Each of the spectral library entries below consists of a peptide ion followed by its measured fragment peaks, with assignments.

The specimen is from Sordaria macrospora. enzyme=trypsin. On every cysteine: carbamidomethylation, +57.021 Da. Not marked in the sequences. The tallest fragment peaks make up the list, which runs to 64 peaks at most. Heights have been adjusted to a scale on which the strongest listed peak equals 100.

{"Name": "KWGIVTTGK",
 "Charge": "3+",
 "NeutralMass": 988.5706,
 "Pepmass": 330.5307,
 "moz": [69.069, 72.081, 74.061, 84.045, 84.081, 86.097, 101.108, 129.102, 130.066, 130.086, 141.102, 143.118, 146.129, 147.113, 157.097, 159.077, 159.091, 170.059, 173.129, 175.108, 183.149, 185.091, 186.123, 187.107, 194.614, 196.672, 197.165, 201.123, 203.102, 204.134, 229.149, 242.113, 244.107, 287.180, 298.153, 305.182, 309.154, 315.181, 344.194, 353.182, 355.176, 356.231, 357.193, 362.203, 370.206, 372.204, 380.192, 388.217, 406.229, 416.214, 440.263, 457.292, 467.273, 468.257, 485.286, 487.288, 505.295, 556.360, 584.353, 777.447],
 "y": [4.1, 100.0, 15.3, 1.4, 70.3, 17.6, 2.5, 26.7, 1.2, 9.8, 4.4, 2.2, 1.4, 12.3, 2.1, 2.0, 4.5, 1.4, 1.6, 3.6, 1.3, 1.2, 9.3, 1.9, 1.6, 4.8, 6.3, 2.5, 2.9, 40.8, 2.2, 1.8, 6.6, 1.9, 4.5, 25.5, 1.2, 1.8, 5.9, 8.3, 1.0, 1.5, 8.8, 1.5, 3.8, 8.0, 1.2, 3.8, 38.4, 1.9, 3.6, 19.1, 1.7, 5.2, 36.8, 2.2, 2.6, 2.0, 4.9, 9.5],
 "ann": ["", "immonium V", "y1^2", "", "immonium K-17", "immonium L/I", "a1", "y1-18", "", "y1-17", "", "", "", "y1", "", "int TG", "immonium W", "", "int VT-28", "int TT-28", "", "int TT-18", "y2-18", "y2-17", "y4-18^2", "", "", "int VT", "int TT", "y2", "", "", "int WG", "", "b2-17", "y3", "", "b2", "", "", "b3-17", "", "int WGI", "", "", "b3", "", "y4-18", "y4", "", "", "a4", "b4-18", "b4-17", "b4", "y5-18", "y5", "a5", "b5", ""]}
Assignment confidence: 99%

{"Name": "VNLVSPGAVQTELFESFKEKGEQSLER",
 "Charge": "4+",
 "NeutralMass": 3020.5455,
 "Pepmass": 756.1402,
 "moz": [213.159, 214.118, 226.118, 228.134, 229.155, 242.113, 282.180, 285.155, 297.193, 313.150, 325.189, 327.202, 381.249, 384.224, 394.208, 412.219, 414.233, 426.269, 540.277, 628.324, 632.335, 750.373, 751.889, 782.371, 818.399, 831.085, 831.425, 831.747, 860.426, 886.955, 914.468, 946.489, 954.555, 962.438, 978.484, 978.997, 1075.531, 1076.004, 1084.034, 1084.538, 1085.017, 1093.043, 1142.585, 1178.093, 1178.604, 1203.614, 1206.614, 1207.106, 1255.141, 1255.631, 1437.727, 1500.752, 1501.729, 1566.751, 1713.808, 1713.841, 1826.925, 2057.013, 2167.065, 2185.079, 2509.253, 2596.260, 2596.290],
 "y": [2.1, 32.9, 6.3, 5.1, 1.6, 3.6, 3.5, 2.0, 4.2, 4.7, 4.2, 21.7, 6.2, 2.5, 1.2, 3.6, 1.1, 2.7, 1.3, 1.1, 2.4, 2.2, 2.1, 1.1, 11.1, 2.4, 4.7, 1.1, 2.8, 1.5, 1.2, 5.4, 3.2, 1.1, 3.8, 4.1, 6.9, 1.1, 2.1, 7.4, 6.8, 2.3, 8.1, 1.5, 4.5, 1.6, 6.6, 10.6, 4.2, 7.4, 12.0, 14.3, 3.1, 4.7, 1.3, 10.0, 10.1, 34.3, 2.6, 33.0, 100.0, 6.2, 46.9],
 "ann": ["int LV", "b2", "int PGA", "int NL", "", "int SPG", "", "", "", "int SPGA", "int PGAV", "b3", "", "", "", "", "int NLVS", "b4", "", "", "y5", "", "p-17^4", "", "y7", "", "", "", "", "", "", "y8", "", "", "y16^2", "", "y9", "", "y18-18^2", "y18-17^2", "", "y18^2", "y19^2", "y20^2", "b12-17", "y10", "y21^2", "y21^2 13C", "y22^2", "", "y12", "", "", "y13", "", "y14", "y15", "y17", "y18-18", "y18", "y22", "", "y23"]}
Assignment confidence: 90%

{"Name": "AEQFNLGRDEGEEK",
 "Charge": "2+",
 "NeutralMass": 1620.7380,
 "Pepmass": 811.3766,
 "moz": [129.102, 130.087, 147.113, 155.082, 173.092, 198.025, 201.087, 240.134, 248.139, 258.145, 276.156, 329.145, 387.185, 390.179, 462.217, 476.214, 545.234, 573.247, 573.776, 590.259, 591.261, 647.310, 688.284, 702.328, 702.824, 703.336, 706.293, 711.336, 773.304, 775.855, 791.320, 793.363, 793.855, 831.413, 901.397, 916.470, 919.411, 1000.430, 1014.486, 1018.438, 1031.490, 1128.532, 1129.509, 1132.542, 1146.535, 1147.511, 1160.535, 1165.472, 1217.558, 1257.590, 1275.580, 1276.567, 1293.604, 1318.612, 1346.601, 1404.627, 1421.661, 1447.641, 1458.611, 1475.637, 1476.609, 1493.191, 1493.612, 1603.720],
 "y": [34.6, 21.0, 34.5, 3.8, 21.0, 5.6, 25.2, 11.9, 6.2, 44.6, 42.2, 37.3, 5.6, 3.2, 30.8, 8.8, 4.0, 12.3, 3.4, 3.4, 39.8, 13.9, 3.5, 8.9, 25.6, 15.3, 4.7, 49.3, 3.8, 15.3, 7.4, 4.5, 5.1, 4.1, 8.5, 7.8, 57.8, 7.2, 10.6, 7.0, 85.9, 4.9, 18.7, 11.5, 64.6, 9.6, 31.3, 3.6, 16.6, 3.4, 15.1, 10.9, 59.9, 16.4, 100.0, 8.5, 17.8, 11.4, 3.9, 62.3, 4.2, 3.4, 18.7, 51.1],
 "ann": ["y1-18", "y1-17", "y1", "", "a2", "", "b2", "", "", "y2-18", "y2", "b3", "y3-18", "int QFN", "y4", "b4", "", "y5-18", "y10^2", "b5", "y5", "y11^2", "y6-18", "y12-18^2", "y12-17^2", "b6", "y6", "y12^2", "", "y13^2", "", "", "", "", "y8-18", "b8", "y8", "", "y9-18", "", "b9", "y10-18", "y10-17", "a10", "y10", "", "b10", "", "b11", "", "y11-18", "y11-17", "y11", "", "b12", "y12-17", "y12", "a13", "b13-17", "b13", "", "", "", ""]}
Assignment confidence: 99%

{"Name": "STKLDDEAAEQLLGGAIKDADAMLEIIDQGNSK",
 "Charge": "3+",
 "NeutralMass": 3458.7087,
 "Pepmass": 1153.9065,
 "moz": [299.171, 317.182, 341.010, 405.208, 428.285, 430.265, 515.257, 516.238, 533.267, 545.292, 648.294, 660.315, 761.381, 789.361, 842.381, 874.440, 875.456, 931.445, 986.485, 1003.497, 1014.520, 1024.011, 1071.531, 1080.534, 1091.539, 1116.573, 1117.590, 1148.222, 1172.569, 1247.623, 1265.636, 1301.624, 1318.649, 1336.684, 1350.648, 1401.178, 1414.686, 1433.657, 1458.692, 1464.732, 1504.723, 1505.672, 1515.737, 1516.203, 1516.630, 1572.276, 1572.747, 1573.212, 1599.777, 1600.716, 1619.743, 1712.850, 1747.831, 2600.281, 2908.498],
 "y": [12.6, 21.1, 9.7, 43.6, 11.8, 55.6, 10.9, 37.6, 74.2, 24.6, 78.8, 34.9, 64.4, 14.8, 10.2, 65.7, 19.1, 13.3, 11.5, 66.6, 12.8, 19.1, 16.9, 15.6, 42.9, 54.7, 14.1, 50.2, 22.2, 23.8, 16.8, 41.6, 85.3, 20.7, 18.5, 47.8, 21.6, 21.0, 46.6, 19.4, 12.3, 15.4, 20.8, 100.0, 13.4, 20.5, 80.1, 17.5, 13.8, 15.4, 51.6, 22.7, 37.7, 94.1, 17.2],
 "ann": ["b3-18", "b3", "", "y4", "", "b4", "y5-18", "y5-17", "y5", "b5", "y6", "b6", "y7", "b7", "b8-18", "y16^2", "", "b9", "y9-17", "y9", "y20-18^2", "", "b21^2", "", "", "y10", "", "p-17^3", "b23^2", "y11", "", "b12", "y12", "", "", "", "b13", "", "", "", "y14", "", "y29^2", "", "", "y30^2", "", "", "b16", "", "y15", "b17", "y16", "y25", ""]}
Assignment confidence: 99%

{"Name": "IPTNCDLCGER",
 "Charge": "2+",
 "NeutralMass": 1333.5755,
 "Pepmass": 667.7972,
 "moz": [93.771, 95.579, 100.494, 101.071, 111.692, 120.081, 126.426, 126.449, 129.102, 133.043, 136.075, 141.102, 143.118, 147.113, 149.413, 171.112, 175.119, 181.097, 183.149, 186.123, 197.126, 199.108, 211.145, 214.118, 232.935, 275.074, 285.155, 288.202, 289.605, 289.651, 313.151, 359.029, 361.181, 430.090, 452.592, 521.215, 562.722, 602.739, 611.252, 614.335, 634.296, 641.296, 647.316, 749.320, 909.348, 915.418, 978.411, 979.409, 986.451, 991.488, 1023.398, 1050.443, 1056.472, 1057.492, 1121.477, 1124.447, 1221.486],
 "y": [2.5, 2.5, 2.8, 4.1, 2.5, 6.3, 2.6, 5.6, 10.4, 3.3, 9.8, 3.5, 2.5, 2.9, 2.7, 19.0, 20.4, 4.6, 9.4, 48.6, 3.0, 10.4, 5.3, 28.0, 3.0, 2.7, 15.8, 18.0, 3.1, 2.9, 4.0, 33.2, 11.9, 3.5, 3.1, 13.9, 4.3, 4.4, 100.0, 41.4, 22.2, 3.6, 9.0, 14.9, 20.4, 11.1, 5.2, 14.0, 7.6, 5.4, 54.1, 15.3, 6.4, 25.7, 16.2, 59.7, 17.2],
 "ann": ["", "", "", "", "", "", "", "", "", "immonium C(cam)", "", "", "", "", "", "int PT-28", "y1", "int PT-18", "a2", "", "", "int PT", "b2", "", "", "", "", "", "", "", "int PTN", "", "y3", "", "", "y4", "y9^2", "y10-17^2", "y10^2", "", "y5", "", "", "y6", "y7", "", "", "", "", "", "y8", "", "", "", "", "y9", "y10"]}
Assignment confidence: 99%

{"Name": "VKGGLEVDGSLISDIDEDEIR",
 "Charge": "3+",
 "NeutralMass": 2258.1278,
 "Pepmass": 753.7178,
 "moz": [175.119, 183.150, 201.123, 203.066, 211.144, 229.118, 273.134, 283.119, 284.102, 285.156, 288.203, 298.141, 301.129, 316.149, 317.174, 373.172, 414.213, 417.245, 455.335, 456.244, 470.243, 485.266, 532.272, 547.273, 584.350, 624.298, 643.302, 661.314, 683.408, 776.343, 798.429, 825.410, 828.410, 843.415, 855.448, 876.388, 882.424, 883.395, 889.426, 917.549, 924.480, 938.482, 942.491, 947.420, 956.506, 996.482, 1004.452, 1010.552, 1027.582, 1028.559, 1037.565, 1055.575, 1057.561, 1069.594, 1070.575, 1073.470, 1076.497, 1091.484, 1093.532, 1168.654, 1186.553, 1204.569, 1206.616, 1370.716],
 "y": [6.3, 2.7, 4.7, 1.8, 1.6, 1.9, 14.7, 2.0, 4.1, 2.6, 8.5, 1.8, 17.1, 2.6, 2.9, 1.7, 17.5, 7.6, 1.7, 1.7, 1.7, 3.0, 8.1, 2.4, 4.6, 2.0, 3.8, 21.6, 5.4, 58.4, 5.3, 1.8, 2.7, 3.2, 1.9, 2.8, 1.8, 7.3, 31.2, 1.5, 12.4, 3.0, 20.8, 1.9, 8.4, 3.0, 34.1, 3.4, 6.7, 2.3, 9.5, 43.0, 1.7, 3.0, 1.9, 6.2, 2.3, 100.0, 68.7, 6.8, 1.6, 17.9, 11.9, 6.8],
 "ann": ["y1", "", "int SL", "int SD", "b2-17", "int EV", "", "", "", "", "y2", "int ISD-18", "", "int ISD", "", "int DGSL", "", "y3", "", "", "", "", "y4", "", "", "", "y5-18", "y5", "b7", "y6", "b8", "", "", "", "", "", "", "", "y7", "", "b10-18", "", "b10", "", "", "", "y8", "", "a11", "", "b11-18", "b11", "", "", "", "y9-18", "", "y9", "", "b12", "y10-18", "y10", "", "b14"]}
Assignment confidence: 99%